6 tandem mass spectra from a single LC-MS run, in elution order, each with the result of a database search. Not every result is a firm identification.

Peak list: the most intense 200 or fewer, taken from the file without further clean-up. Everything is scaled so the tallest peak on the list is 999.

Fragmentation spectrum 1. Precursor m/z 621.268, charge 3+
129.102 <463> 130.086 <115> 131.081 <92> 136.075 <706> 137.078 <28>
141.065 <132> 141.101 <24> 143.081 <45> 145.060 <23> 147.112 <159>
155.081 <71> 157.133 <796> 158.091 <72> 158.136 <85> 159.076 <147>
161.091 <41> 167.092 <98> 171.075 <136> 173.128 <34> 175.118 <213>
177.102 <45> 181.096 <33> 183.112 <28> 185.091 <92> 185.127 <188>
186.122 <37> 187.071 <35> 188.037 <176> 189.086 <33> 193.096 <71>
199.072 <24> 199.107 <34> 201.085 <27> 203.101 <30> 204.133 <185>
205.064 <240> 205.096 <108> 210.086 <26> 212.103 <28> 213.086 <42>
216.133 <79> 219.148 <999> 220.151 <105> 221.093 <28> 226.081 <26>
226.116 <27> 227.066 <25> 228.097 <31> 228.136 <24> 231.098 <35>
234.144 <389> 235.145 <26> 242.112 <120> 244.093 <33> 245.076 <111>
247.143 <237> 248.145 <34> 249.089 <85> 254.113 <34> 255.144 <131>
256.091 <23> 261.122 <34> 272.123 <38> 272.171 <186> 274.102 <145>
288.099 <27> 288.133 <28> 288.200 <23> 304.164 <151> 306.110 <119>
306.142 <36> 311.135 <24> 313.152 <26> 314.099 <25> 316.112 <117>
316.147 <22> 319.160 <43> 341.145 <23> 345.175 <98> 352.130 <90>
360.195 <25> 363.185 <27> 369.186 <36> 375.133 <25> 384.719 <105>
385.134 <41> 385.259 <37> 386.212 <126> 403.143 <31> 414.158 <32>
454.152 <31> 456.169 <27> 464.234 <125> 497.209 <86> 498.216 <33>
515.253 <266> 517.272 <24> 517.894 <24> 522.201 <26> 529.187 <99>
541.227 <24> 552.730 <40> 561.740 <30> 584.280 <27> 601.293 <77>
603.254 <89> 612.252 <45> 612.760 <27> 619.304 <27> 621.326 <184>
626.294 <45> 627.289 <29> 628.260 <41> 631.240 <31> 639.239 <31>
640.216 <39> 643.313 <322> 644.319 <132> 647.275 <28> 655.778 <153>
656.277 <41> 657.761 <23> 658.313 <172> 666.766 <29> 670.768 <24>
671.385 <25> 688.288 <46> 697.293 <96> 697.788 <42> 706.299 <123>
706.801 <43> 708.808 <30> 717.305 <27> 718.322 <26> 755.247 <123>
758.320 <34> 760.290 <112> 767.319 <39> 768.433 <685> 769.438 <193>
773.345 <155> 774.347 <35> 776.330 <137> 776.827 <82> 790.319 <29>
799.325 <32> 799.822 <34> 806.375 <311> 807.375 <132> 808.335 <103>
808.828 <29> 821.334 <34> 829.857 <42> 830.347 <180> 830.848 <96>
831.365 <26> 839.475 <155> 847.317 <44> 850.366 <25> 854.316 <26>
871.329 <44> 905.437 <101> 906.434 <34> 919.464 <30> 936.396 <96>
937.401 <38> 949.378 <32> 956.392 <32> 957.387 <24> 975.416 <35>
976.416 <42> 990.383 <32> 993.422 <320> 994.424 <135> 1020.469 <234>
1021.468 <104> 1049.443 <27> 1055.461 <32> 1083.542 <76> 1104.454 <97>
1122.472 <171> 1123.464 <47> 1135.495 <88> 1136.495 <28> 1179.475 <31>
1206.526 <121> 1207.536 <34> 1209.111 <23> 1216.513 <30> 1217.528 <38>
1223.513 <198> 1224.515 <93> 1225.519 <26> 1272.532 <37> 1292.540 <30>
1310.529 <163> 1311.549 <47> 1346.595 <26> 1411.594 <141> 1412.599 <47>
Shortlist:
* VFGM(+15.99)TSTEGYDH(+57.02)TESK, tentative
* VFGM(+15.99)TSTEGYD(+57.02)HTESK, doubtful
These differ only in where the modification sits.
Labelled peaks for the leading candidate: 129.102 (y1-H2O), 130.086 (y1-NH3), 136.075 (Imm-Y), 137.078 (Imm-Y isotope), 147.112 (y1), 216.133 (y2-H2O), 219.148 (a2), 220.151 (a2 isotope), 234.144 (y2), 235.145 (y2 isotope), 247.143 (b2), 248.145 (b2 isotope), 288.099 (internal GM(+15.99)T-H2O), 304.164 (b3), 306.110 (internal GM(+15.99)T), 345.175 (y3-H2O), 352.130 (internal FGM(+15.99)), 363.185 (y3), 464.234 (y4), 497.209 (y8^2+), 552.730 (y9-H2O^2+), 561.740 (y9^2+), 603.254 (y10-H2O^2+), 612.252 (y10^2+), 655.778 (y11^2+), 656.277 (y11^2+ isotope), 658.313 (y5), 697.293 (y12-H2O^2+), 697.788 (y12-H2O^2+ isotope), 706.299 (y12^2+), 706.801 (y12^2+ isotope), 773.345 (y6), 774.347 (y6 isotope), 776.330 (y14-CH4SO^2+), 776.827 (y14-CH4SO^2+ isotope), 799.325 (y14-H2O^2+), 799.822 (y14-H2O^2+ isotope), 808.335 (y14^2+), 936.396 (y7), 937.401 (y7 isotope), 975.416 (y8-H2O), 976.416 (y8-H2O isotope), 993.422 (y8), 994.424 (y8 isotope), 1104.454 (y9-H2O), 1122.472 (y9), 1223.513 (y10), 1224.515 (y10 isotope), 1225.519 (y10 2nd isotope), 1292.540 (y11-H2O), 1310.529 (y11), 1411.594 (y12), 1412.599 (y12 isotope)

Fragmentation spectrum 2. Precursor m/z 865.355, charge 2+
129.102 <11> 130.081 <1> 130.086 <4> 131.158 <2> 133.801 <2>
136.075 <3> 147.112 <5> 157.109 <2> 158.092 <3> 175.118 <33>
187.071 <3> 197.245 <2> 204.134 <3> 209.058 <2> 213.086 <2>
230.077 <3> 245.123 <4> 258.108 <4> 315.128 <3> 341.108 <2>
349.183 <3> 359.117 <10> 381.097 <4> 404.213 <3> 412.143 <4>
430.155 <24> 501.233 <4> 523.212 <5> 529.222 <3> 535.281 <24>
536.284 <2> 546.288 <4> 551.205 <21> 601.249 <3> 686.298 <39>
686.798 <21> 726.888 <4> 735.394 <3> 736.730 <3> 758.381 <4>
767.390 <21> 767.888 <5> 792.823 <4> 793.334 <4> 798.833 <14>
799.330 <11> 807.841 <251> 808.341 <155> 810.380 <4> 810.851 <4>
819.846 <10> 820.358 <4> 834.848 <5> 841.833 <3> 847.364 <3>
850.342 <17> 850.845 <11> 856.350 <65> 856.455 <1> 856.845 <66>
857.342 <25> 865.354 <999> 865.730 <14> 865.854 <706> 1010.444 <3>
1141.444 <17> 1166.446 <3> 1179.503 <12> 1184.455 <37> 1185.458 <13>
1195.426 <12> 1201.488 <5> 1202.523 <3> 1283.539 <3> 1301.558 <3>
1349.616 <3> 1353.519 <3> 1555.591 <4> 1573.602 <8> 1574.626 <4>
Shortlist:
* DGGEAVPGC(+57.02)SGGESVSSR, carrying a sodium ion in place of a proton (+21.982 Da) at an undetermined site, fairly confident
Labelled peaks: 157.109 (y1-H2O), 158.092 (y1-NH3), 175.118 (y1), 187.071 (internal GE), 230.077 (b3), 245.123 (y2-NH3), 258.108 (internal GEA), 315.128 (internal GGEA), 341.108 (b4-H2O), 349.183 (y3), 359.117 (b4), 412.143 (b5-H2O), 430.155 (b5), 529.222 (b6), 535.281 (y5), 536.284 (y5 isotope), 601.249 (y12^2+), 798.833 (y17-H2O^2+), 799.330 (y17-H2O^2+ isotope), 807.841 (y17^2+), 808.341 (y17^2+ isotope), 856.350 (p-H2O^2+), 856.845 (p-H2O^2+ isotope), 857.342 (p-H2O^2+ 2nd isotope), 865.354 (p^2+), 865.854 (p^2+ isotope), 1184.455 (y12-NH3), 1185.458 (y12-NH3 isotope), 1195.426 (b13), 1201.488 (y12), 1555.591 (b17)

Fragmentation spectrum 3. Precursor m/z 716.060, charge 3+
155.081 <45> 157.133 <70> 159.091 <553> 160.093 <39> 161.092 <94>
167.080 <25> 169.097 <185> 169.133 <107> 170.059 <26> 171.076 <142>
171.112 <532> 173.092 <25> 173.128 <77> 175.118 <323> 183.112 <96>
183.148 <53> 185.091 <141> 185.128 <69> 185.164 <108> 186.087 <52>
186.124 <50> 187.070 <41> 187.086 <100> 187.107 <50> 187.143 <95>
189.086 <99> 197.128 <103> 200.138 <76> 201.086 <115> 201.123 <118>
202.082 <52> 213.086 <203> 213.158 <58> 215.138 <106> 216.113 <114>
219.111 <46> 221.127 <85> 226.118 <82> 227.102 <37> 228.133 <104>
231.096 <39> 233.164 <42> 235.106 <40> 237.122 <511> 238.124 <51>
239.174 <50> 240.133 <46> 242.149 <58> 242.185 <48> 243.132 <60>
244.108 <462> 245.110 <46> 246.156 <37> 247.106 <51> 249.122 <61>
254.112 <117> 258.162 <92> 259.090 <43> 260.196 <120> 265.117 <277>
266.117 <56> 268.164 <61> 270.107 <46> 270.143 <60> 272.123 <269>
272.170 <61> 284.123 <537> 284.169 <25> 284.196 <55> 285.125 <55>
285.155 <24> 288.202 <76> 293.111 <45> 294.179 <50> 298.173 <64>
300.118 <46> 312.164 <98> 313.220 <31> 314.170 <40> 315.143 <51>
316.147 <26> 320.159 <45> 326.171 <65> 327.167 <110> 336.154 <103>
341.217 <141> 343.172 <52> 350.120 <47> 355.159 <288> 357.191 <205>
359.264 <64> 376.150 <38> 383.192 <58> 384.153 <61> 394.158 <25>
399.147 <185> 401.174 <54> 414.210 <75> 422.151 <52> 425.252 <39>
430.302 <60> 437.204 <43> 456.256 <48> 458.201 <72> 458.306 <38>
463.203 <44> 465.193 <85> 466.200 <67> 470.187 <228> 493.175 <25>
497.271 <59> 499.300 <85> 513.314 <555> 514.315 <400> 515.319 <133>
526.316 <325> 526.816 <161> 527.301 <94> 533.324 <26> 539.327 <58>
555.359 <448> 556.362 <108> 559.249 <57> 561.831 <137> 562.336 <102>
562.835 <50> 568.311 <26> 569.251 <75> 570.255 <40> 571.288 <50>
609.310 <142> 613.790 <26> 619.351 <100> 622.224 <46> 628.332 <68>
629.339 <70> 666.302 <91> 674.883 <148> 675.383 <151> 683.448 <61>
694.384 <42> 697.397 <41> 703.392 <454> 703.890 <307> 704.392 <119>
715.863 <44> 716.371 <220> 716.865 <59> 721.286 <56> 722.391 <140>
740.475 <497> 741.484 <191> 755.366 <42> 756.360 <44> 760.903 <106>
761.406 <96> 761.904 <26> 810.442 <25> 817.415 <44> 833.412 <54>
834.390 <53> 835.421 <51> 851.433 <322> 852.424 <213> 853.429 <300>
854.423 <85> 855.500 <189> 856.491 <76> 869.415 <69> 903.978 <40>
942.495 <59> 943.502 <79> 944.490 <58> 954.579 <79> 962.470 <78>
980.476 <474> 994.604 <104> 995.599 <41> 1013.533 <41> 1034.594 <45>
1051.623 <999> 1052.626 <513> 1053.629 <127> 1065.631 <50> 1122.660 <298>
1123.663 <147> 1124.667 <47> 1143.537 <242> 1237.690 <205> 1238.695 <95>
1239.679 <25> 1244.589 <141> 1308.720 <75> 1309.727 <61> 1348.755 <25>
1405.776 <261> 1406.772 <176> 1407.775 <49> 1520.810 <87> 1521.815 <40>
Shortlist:
* AVIGWVDPADAPVDK(+57.02)PGLLR, tentative
* AVIGWVDPADAPVD(+57.02)KPGLLR, doubtful
These differ only in where the modification sits.
Labelled peaks for the leading candidate: 159.091 (Imm-W), 160.093 (Imm-W isotope), 171.112 (b2), 175.118 (y1), 268.164 (internal APV), 284.123 (internal DPA), 284.196 (b3), 285.125 (internal DPA isotope), 288.202 (y2), 313.220 (a4), 341.217 (b4), 355.159 (internal PADA), 357.191 (internal IGW), 383.192 (internal VDPA), 399.147 (internal DPAD), 456.256 (internal VIGW), 458.201 (internal GWVD), 458.306 (y4), 497.271 (internal PVDK(+57.02)), 499.300 (a5), 526.316 (y9^2+), 526.816 (y9^2+ isotope), 527.301 (b5), 555.359 (y5), 556.362 (y5 isotope), 561.831 (y10^2+), 562.336 (y10^2+ isotope), 562.835 (y10^2+ 2nd isotope), 619.351 (y11^2+), 694.384 (y13-H2O^2+), 703.392 (y13^2+), 703.890 (y13^2+ isotope), 704.392 (y13^2+ 2nd isotope), 740.475 (y6), 741.484 (y6 isotope), 760.903 (y14^2+), 761.406 (y14^2+ isotope), 761.904 (y14^2+ 2nd isotope), 810.442 (y15^2+), 855.500 (y7), 954.579 (y8), 1034.594 (y9-NH3), 1051.623 (y9), 1052.626 (y9 isotope), 1053.629 (y9 2nd isotope), 1122.660 (y10), 1123.663 (y10 isotope), 1124.667 (y10 2nd isotope), 1237.690 (y11), 1238.695 (y11 isotope), 1308.720 (y12), 1309.727 (y12 isotope), 1405.776 (y13), 1406.772 (y13 isotope), 1407.775 (y13 2nd isotope), 1520.810 (y14), 1521.815 (y14 isotope)

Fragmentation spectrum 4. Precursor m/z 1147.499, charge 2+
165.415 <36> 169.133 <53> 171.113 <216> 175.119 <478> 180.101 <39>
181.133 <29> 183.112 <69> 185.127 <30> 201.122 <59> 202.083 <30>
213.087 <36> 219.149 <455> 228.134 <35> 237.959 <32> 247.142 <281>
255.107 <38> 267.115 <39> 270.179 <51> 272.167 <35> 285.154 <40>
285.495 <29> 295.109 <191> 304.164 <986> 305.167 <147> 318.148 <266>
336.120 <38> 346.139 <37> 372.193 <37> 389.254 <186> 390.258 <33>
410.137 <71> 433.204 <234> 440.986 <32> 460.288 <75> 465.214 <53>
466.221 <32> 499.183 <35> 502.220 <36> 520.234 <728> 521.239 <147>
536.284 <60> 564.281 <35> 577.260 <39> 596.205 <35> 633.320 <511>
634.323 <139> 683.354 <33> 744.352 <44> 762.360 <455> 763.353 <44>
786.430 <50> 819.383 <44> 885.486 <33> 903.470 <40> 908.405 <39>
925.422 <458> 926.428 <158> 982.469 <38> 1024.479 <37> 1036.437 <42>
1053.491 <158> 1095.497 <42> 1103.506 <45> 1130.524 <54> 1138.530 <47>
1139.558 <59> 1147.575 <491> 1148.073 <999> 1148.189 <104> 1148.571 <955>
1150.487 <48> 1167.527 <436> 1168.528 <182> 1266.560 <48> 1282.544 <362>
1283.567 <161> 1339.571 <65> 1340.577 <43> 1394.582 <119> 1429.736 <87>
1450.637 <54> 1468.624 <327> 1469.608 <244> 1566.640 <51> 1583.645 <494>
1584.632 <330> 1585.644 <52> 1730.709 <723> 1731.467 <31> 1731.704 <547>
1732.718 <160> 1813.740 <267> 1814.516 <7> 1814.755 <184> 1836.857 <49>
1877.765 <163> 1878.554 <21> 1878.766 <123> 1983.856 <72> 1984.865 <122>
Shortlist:
* FVGLM(+15.99)FDE(+57.02)DNQYELSEER, tentative
* FVGLM(+15.99)FDED(+57.02)NQYELSEER, doubtful
These differ only in where the modification sits.
Labelled peaks for the leading candidate: 171.113 (internal GL), 175.119 (y1), 183.112 (internal LS-H2O), 201.122 (internal LS), 219.149 (a2), 247.142 (b2), 267.115 (internal M(+15.99)F-CO), 270.179 (internal VGL), 295.109 (internal M(+15.99)F), 304.164 (b3), 305.167 (b3 isotope), 318.148 (internal GLM(+15.99)), 410.137 (internal M(+15.99)FD), 433.204 (y3), 465.214 (internal GLM(+15.99)F), 466.221 (internal GLM(+15.99)F isotope), 502.220 (y4-H2O), 520.234 (y4), 521.239 (y4 isotope), 564.281 (b5), 596.205 (internal M(+15.99)FDE(+57.02)), 633.320 (y5), 634.323 (y5 isotope), 744.352 (y6-H2O), 762.360 (y6), 908.405 (y7-NH3), 925.422 (y7), 926.428 (y7 isotope), 1053.491 (y8), 1150.487 (y9-NH3), 1167.527 (y9), 1168.528 (y9 isotope), 1282.544 (y10), 1468.624 (y11), 1583.645 (y12), 1730.709 (y13), 1731.704 (y13 isotope), 1732.718 (y13 2nd isotope), 1813.740 (y14-CH4SO), 1814.755 (y14-CH4SO isotope), 1877.765 (y14), 1878.766 (y14 isotope), 1983.856 (y16-CH4SO), 1984.865 (y16-CH4SO isotope)

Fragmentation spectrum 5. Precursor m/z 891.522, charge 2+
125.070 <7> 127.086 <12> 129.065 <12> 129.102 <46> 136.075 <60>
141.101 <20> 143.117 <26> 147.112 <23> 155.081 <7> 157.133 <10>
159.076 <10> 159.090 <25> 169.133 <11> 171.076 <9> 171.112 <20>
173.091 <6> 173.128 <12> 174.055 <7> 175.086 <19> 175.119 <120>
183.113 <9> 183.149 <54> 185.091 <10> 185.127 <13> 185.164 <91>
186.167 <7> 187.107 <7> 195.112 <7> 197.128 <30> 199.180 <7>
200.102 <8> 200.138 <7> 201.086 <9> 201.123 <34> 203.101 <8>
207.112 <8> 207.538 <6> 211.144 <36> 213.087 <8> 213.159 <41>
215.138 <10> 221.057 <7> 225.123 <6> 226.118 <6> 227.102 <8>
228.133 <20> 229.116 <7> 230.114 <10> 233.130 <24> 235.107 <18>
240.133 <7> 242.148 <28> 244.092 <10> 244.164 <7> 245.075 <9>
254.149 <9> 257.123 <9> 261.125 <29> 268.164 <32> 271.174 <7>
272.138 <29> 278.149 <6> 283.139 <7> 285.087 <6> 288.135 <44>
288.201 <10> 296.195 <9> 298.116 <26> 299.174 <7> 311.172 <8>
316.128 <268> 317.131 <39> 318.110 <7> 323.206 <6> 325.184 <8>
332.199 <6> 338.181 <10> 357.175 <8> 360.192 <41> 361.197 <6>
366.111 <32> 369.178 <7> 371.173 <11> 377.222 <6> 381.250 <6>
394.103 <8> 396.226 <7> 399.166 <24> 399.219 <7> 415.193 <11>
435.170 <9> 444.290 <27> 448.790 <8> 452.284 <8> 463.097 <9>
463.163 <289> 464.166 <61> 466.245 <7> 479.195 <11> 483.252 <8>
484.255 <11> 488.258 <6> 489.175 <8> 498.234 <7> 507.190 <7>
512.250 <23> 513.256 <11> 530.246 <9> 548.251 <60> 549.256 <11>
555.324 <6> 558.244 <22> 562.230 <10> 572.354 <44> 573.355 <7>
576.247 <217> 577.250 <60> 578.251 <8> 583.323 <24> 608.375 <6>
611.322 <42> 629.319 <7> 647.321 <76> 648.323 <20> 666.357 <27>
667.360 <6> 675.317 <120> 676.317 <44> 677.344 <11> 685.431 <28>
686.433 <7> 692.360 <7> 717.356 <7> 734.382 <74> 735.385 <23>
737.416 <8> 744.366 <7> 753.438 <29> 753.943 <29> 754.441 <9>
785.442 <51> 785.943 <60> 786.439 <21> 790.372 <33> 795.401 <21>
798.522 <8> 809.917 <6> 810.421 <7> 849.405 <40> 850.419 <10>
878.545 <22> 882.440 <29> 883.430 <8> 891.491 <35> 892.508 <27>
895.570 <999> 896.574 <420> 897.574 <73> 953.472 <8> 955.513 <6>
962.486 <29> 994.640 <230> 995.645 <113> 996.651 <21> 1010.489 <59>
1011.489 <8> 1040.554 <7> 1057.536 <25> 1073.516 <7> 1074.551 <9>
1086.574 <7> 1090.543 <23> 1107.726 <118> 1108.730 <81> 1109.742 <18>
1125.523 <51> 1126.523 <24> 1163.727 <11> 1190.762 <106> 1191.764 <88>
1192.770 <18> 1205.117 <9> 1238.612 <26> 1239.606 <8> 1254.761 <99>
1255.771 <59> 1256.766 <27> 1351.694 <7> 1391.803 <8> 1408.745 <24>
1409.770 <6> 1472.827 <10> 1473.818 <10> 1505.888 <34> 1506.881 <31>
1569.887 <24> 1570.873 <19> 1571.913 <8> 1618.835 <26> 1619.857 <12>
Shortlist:
* IVPW(+31.99)M(+15.99)IVPLIQGVLR, fairly confident
Labelled peaks: 159.090 (Imm-W), 169.133 (internal VP-CO), 175.119 (y1), 183.149 (internal PL-CO), 185.164 (a2), 186.167 (a2 isotope), 197.128 (internal VP), 211.144 (internal PL), 213.159 (b2), 233.130 (internal M(+15.99)I-CO), 242.148 (internal IQ), 261.125 (internal M(+15.99)I), 271.174 (y2-NH3), 288.135 (internal PW(+31.99)-CO), 288.201 (y2), 299.174 (internal IQG), 316.128 (internal PW(+31.99)), 317.131 (internal PW(+31.99) isotope), 360.192 (internal M(+15.99)IV), 361.197 (internal M(+15.99)IV isotope), 366.111 (internal W(+31.99)M(+15.99)), 444.290 (y4), 452.284 (internal PLIQ), 463.163 (internal PW(+31.99)M(+15.99)), 464.166 (internal PW(+31.99)M(+15.99) isotope), 479.195 (internal W(+31.99)M(+15.99)I), 555.324 (y5-NH3), 562.230 (internal VPW(+31.99)M(+15.99)), 572.354 (y5), 573.355 (y5 isotope), 576.247 (internal PW(+31.99)M(+15.99)I), 577.250 (internal PW(+31.99)M(+15.99)I isotope), 578.251 (internal PW(+31.99)M(+15.99)I 2nd isotope), 608.375 (internal PLIQGV), 611.322 (b5-CH4SO), 647.321 (a5), 648.323 (a5 isotope), 675.317 (b5), 676.317 (b5 isotope), 685.431 (y6), 686.433 (y6 isotope), 785.442 (y13^2+), 785.943 (y13^2+ isotope), 786.439 (y13^2+ 2nd isotope), 798.522 (y7), 878.545 (y8-NH3), 895.570 (y8), 896.574 (y8 isotope), 897.574 (y8 2nd isotope), 994.640 (y9), 995.645 (y9 isotope), 996.651 (y9 2nd isotope), 1107.726 (y10), 1108.730 (y10 isotope), 1109.742 (y10 2nd isotope), 1190.762 (y11-CH4SO), 1191.764 (y11-CH4SO isotope), 1192.770 (y11-CH4SO 2nd isotope), 1254.761 (y11), 1255.771 (y11 isotope), 1256.766 (y11 2nd isotope), 1472.827 (y12), 1473.818 (y12 isotope), 1505.888 (y13-CH4SO), 1506.881 (y13-CH4SO isotope), 1569.887 (y13)

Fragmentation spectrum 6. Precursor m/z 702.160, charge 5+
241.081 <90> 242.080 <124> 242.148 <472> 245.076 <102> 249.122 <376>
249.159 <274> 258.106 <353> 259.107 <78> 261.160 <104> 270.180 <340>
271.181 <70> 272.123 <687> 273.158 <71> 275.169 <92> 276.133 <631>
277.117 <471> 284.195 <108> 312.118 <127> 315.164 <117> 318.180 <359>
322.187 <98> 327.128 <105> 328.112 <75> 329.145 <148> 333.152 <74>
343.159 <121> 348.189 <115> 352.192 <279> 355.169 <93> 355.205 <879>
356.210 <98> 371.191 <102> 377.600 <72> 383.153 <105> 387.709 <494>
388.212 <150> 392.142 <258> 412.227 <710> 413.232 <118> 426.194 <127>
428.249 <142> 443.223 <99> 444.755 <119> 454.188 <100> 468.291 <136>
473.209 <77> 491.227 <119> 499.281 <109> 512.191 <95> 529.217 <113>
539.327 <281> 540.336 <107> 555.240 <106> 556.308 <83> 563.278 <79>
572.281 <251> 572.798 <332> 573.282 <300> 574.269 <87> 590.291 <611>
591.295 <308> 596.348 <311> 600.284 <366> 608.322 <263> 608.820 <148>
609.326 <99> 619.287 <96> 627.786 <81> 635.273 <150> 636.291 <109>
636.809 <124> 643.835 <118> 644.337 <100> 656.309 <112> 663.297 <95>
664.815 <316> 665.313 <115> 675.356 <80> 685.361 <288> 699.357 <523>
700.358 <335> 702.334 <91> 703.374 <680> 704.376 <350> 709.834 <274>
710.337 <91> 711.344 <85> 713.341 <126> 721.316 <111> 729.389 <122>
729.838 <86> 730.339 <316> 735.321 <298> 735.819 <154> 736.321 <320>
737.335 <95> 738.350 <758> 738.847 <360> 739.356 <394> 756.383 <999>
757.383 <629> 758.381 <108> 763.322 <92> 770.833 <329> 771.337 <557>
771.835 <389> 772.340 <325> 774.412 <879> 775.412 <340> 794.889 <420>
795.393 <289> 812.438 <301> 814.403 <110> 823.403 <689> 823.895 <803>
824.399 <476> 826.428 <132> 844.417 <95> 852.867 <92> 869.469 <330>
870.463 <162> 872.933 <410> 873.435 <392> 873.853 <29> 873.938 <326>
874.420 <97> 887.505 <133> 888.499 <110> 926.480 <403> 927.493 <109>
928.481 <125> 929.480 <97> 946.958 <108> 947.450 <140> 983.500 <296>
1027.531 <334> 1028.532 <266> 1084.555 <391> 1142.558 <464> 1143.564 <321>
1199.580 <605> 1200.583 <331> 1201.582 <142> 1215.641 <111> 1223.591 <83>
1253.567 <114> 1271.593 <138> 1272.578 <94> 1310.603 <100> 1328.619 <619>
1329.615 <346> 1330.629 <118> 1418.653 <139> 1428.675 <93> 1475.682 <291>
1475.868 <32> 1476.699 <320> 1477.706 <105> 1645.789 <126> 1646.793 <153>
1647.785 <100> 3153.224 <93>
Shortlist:
* FQGSAVLALQEAAEAYLVGLFED(+57.02)TNLC(+57.02)AIHAK, tentative
* FQGSAVLALQEAAEAYLVGLFE(+57.02)DTNLC(+57.02)AIHAK, doubtful
These differ only in where the modification sits.
Labelled peaks for the leading candidate: 270.180 (internal LVG), 271.181 (internal LVG isotope), 272.123 (internal EAA), 276.133 (b2), 284.195 (internal AVL), 315.164 (internal GSAV), 318.180 (internal GLF), 322.187 (internal AIH), 329.145 (internal QEA), 333.152 (b3), 343.159 (internal AAEA), 348.189 (internal AYL), 355.205 (y3), 356.210 (y3 isotope), 371.191 (internal LQE), 468.291 (y4), 473.209 (b5-H2O), 491.227 (b5), 539.327 (y5), 540.336 (y5 isotope), 572.281 (b6-H2O), 590.291 (b6), 591.295 (b6 isotope), 656.309 (y11-NH3^2+), 664.815 (y11^2+), 665.313 (y11^2+ isotope), 685.361 (b7-H2O), 699.357 (y6), 700.358 (y6 isotope), 729.838 (y12-NH3^2+), 738.350 (y12^2+), 738.847 (y12^2+ isotope), 739.356 (y12^2+ 2nd isotope), 774.412 (b8), 775.412 (b8 isotope), 794.889 (y13^2+), 795.393 (y13^2+ isotope), 812.438 (y7), 814.403 (y14-H2O^2+), 823.403 (y14^2+), 872.933 (y15^2+), 873.435 (y15^2+ isotope), 873.938 (y15^2+ 2nd isotope), 887.505 (b9), 926.480 (y8), 1027.531 (y9), 1028.532 (y9 isotope), 1199.580 (y10), 1200.583 (y10 isotope), 1201.582 (y10 2nd isotope), 1215.641 (b12), 1310.603 (y11-H2O), 1328.619 (y11), 1329.615 (y11 isotope), 1330.629 (y11 2nd isotope), 1475.682 (y12), 1645.789 (y14), 1646.793 (y14 isotope), 1647.785 (y14 2nd isotope)

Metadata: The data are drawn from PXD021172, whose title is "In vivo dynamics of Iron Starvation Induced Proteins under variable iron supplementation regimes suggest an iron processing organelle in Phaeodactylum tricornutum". Biological source: Phaeodactylum tricornutum. The study follows the in vivo localisation of fluorescently tagged iron starvation induced proteins in the diatom Phaeodactylum tricornutum under different iron sources and iron status. A global proteomic analysis compared iron-deficient cells with iron-deficient cells exposed to the siderophore-analogue gallium-desferrichrome (Ga(III)-DFCH) to identify cellular responses to siderophores. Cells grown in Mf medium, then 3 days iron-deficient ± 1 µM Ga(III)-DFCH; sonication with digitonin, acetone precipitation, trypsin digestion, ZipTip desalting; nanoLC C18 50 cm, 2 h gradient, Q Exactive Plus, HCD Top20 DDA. Sample conditions: material: cells. Proteins were cut into peptides with trypsin. Which instrument? Q Exactive Plus.